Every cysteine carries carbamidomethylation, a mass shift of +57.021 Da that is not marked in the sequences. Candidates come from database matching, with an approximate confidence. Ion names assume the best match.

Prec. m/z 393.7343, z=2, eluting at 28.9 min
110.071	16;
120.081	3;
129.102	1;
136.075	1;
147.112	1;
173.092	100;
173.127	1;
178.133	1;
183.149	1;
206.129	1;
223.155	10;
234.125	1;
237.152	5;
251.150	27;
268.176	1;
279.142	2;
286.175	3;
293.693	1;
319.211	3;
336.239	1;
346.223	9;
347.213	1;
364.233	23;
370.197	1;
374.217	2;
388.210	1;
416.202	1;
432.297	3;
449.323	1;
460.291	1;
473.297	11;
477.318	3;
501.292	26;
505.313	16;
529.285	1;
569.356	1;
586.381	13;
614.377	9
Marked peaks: y2 at 173.092, y3 at 286.175, b2 at 251.150, b3 at 364.233, b4 at 501.292, b5 at 614.377, b3-H2O at 346.223, b6-H2O++ at 347.213, a2 at 223.155, a3 at 336.239, a4 at 473.297, a5 at 586.381, int(LLHL) at 477.318, imm H at 110.071
Sequence: HLLHLPG
Certainty: 95%
Mods: none | Elemental formula: C37H59N11O8 | Precursor error: -1.0 ppm | Explained intensity: 82% | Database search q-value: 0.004 | Observed mass: 785.454 Da | Cleavage: one end was not made by the enzyme

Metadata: Sample details: run type: standard; material: synthetic tryptic peptide pool. Recorded with HCD fragmentation (instrument: Orbitrap Fusion ETD). Origin: chemical peptide synthesis.